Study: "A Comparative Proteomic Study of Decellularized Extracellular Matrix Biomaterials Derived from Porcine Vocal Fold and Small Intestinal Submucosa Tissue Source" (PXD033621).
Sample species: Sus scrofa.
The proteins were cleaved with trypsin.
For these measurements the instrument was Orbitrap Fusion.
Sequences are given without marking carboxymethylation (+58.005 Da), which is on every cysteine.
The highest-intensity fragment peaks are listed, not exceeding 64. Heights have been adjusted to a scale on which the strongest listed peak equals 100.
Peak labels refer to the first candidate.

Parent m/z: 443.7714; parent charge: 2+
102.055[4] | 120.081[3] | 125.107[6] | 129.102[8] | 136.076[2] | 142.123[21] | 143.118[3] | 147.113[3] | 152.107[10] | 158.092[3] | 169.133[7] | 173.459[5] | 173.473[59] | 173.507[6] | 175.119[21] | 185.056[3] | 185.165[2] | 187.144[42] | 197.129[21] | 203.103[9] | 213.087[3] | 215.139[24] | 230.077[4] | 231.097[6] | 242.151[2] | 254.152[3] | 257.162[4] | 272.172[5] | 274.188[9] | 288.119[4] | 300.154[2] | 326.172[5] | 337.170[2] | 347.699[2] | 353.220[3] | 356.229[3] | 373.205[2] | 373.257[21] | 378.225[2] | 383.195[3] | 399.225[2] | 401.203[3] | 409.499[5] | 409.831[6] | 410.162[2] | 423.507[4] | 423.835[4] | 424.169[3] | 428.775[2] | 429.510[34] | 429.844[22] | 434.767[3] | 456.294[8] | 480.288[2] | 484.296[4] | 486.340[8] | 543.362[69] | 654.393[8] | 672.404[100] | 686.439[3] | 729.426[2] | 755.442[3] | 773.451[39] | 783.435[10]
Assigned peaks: {"y1 +R": 175.12, "y2 +V": 274.19, "y3 +V": 373.26, "y4 +I": 486.34, "y5 +G": 543.36, "y6 +E": 672.40, "y7 +T": 773.45, "b2 +LT": 215.14, "b4 +EG": 401.20, "y1-NH3": 158.09, "y2-NH3": 257.16, "y3-NH3": 356.23, "y6-H2O": 654.39, "y7-H2O": 755.44, "y7-H2O^2": 378.23, "b2-H2O": 197.13, "b3-H2O": 326.17, "b4-H2O": 383.20, "a2": 187.14, "a4": 373.21, "parent-H2O^2": 434.77, "int TE-CO": 203.10, "int TE-H2O": 213.09, "int TE": 231.10, "int TEG": 288.12, "int EGI": 300.15, "int EGIV": 399.23, "imm. E": 102.06}
Peptide candidates:
1. LTEGIVVR: secure, 99%
Molecular formula: C39H71N11O12 | Mass error: -0.1 ppm | Cleavages seen: 7 of 7 | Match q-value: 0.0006 | Order not fixed by the main ion series: none